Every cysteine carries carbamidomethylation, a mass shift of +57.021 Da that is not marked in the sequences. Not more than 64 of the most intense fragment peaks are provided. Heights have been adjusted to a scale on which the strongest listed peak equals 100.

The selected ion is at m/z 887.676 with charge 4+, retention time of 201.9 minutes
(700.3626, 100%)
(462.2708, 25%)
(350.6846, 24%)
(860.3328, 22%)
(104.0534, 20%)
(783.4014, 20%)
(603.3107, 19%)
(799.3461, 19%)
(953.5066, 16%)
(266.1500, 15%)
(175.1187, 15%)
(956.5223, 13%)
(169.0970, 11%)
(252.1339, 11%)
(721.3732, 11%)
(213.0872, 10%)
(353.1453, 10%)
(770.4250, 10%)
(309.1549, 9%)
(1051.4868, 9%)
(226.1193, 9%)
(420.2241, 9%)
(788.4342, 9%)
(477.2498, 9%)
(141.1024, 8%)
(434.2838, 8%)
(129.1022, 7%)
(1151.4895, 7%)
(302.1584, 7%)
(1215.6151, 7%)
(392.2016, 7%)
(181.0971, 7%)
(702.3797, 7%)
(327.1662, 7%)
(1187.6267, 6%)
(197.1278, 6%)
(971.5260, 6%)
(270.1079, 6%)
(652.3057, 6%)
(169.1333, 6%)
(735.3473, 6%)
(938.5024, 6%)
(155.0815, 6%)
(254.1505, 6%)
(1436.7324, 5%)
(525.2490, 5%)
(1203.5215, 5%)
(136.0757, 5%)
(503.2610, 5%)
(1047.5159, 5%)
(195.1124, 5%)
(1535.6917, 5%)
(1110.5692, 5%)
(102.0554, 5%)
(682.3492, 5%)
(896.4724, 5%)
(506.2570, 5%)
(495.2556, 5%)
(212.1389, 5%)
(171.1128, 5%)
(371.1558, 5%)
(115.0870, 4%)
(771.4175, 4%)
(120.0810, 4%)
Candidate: GAMPPAPVPAGTPAPPGPATMM[+15.9949]PDGTLGLT[+79.9663]PPTTER [0.45] / GAMPPAPVPAGTPAPPGPATM[+15.9949]MPDGTLGLT[+79.9663]PPTTER [0.40]
Same sequence; the site is what is uncertain.
Observed mass: 3546.675 Da
Assignments (best match): 175.1187 = y1, 506.2570 = y4, 603.3107 = y5, 302.1584 = y5^2, 700.3626 = y6, 350.6846 = y6^2, 1051.4868 = y9, 525.2490 = b6, 721.3732 = b8, 1215.6151 = b14, 682.3492 = y6-18, 783.4014 = y7-98, 392.2016 = y7-98^2, 953.5066 = y9-98, 1436.7324 = y14-98, 1187.6267 = a14, 141.1024 = internal PA-28, 155.0815 = internal PG, 169.0970 = internal PA, 169.1333 = internal PV-28, 171.1128 = internal LG, 195.1124 = internal PP, 197.1278 = internal PV, 213.0872 = internal PD, 226.1193 = internal PAG, 252.1339 = internal PPG, 266.1500 = internal PPA, 270.1079 = internal PDG, 327.1662 = internal PAGT, 371.1558 = internal PDGT, 420.2241 = internal PAPPG, 462.2708 = internal PPAPV, 495.2556 = internal PAGTPA, 102.0554 = imm(E), 104.0534 = imm(M)

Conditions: The sample was obtained from Homo sapiens. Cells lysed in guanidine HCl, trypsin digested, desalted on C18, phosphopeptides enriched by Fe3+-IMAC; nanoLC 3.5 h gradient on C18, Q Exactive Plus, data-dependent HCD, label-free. Sample details: health: multiple myeloma; strain: MM.1S; extract: phosphopeptide enrichment (Fe3+-IMAC). Peptides were generated by digestion with trypsin. Spectra were acquired by HCD fragmentation; the instrument was Q Exactive Plus.